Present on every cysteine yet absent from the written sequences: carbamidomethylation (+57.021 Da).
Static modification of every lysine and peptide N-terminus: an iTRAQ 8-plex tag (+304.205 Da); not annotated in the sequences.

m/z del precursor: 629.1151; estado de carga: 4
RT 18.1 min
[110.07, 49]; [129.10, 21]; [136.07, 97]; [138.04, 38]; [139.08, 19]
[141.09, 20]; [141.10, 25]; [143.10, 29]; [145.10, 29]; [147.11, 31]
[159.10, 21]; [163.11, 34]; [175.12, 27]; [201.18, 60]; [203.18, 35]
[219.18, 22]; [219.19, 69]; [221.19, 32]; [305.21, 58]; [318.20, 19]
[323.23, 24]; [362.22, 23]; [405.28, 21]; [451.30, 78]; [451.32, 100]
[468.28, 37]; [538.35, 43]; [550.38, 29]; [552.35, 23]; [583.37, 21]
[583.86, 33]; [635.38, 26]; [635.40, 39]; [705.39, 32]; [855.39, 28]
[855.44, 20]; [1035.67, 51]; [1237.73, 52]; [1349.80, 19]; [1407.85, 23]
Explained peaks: y1 +K (451.32), y2 +S (538.35), y3 +P (635.40), y3++ (318.20), b4 (1035.67), b5++ +M (583.86), b6 +A (1237.73), b8 +IG (1407.85)
Candidates, best first:
#1 KQAVMAIGVDEQPSK - 98%
Formula: C89[13C]21H189N28[15N]3O32S
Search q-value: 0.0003
Order not shown by the fragments: K1-V4, I7-G8, V9-Q12

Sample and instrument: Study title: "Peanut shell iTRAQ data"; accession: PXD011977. The analysed material came from Arachis hypogaea. Experimental condition: run type: fraction series; material: shell; extract: high-pH reversed-phase peptide fraction; itraq channels: mixed treatment conditions. Proteins were cut into peptides with trypsin. Instrument used: TripleTOF 5600.